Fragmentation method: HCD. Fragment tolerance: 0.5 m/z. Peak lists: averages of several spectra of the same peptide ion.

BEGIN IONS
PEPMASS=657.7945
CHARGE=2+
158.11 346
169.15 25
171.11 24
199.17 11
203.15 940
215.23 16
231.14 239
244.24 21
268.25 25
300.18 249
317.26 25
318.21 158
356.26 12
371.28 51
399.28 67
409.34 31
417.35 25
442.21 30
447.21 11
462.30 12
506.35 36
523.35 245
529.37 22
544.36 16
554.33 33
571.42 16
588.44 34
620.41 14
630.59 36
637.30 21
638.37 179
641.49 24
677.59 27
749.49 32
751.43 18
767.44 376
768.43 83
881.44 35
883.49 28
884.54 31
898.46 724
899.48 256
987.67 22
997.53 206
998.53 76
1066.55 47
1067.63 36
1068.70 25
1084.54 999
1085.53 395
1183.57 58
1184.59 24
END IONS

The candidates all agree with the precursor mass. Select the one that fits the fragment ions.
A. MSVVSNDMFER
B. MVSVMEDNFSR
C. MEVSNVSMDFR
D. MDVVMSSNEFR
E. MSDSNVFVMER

Choice B (MVSVMEDNFSR).

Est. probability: 0.99
Peak labels:
y9: 1084.54
a2: 203.15
y7: 898.46
y9 isotope: 1085.53
y6: 767.44
y1-NH3: 158.11
y7 isotope: 899.48
b3-H2O: 300.18
y4: 523.35
b2: 231.14
y8: 997.53
y5: 638.37
b3: 318.21
y6 isotope: 768.43
y8 isotope: 998.53
b4-H2O: 399.28
y10: 1183.57
y9-H2O: 1066.55
y4-NH3: 506.35
y9-H2O isotope: 1067.63
y7-NH3: 881.44
y6-H2O: 749.49
y3: 409.34
b4: 417.35
y10 isotope: 1184.59
y2-H2O: 244.24
y5-H2O: 620.41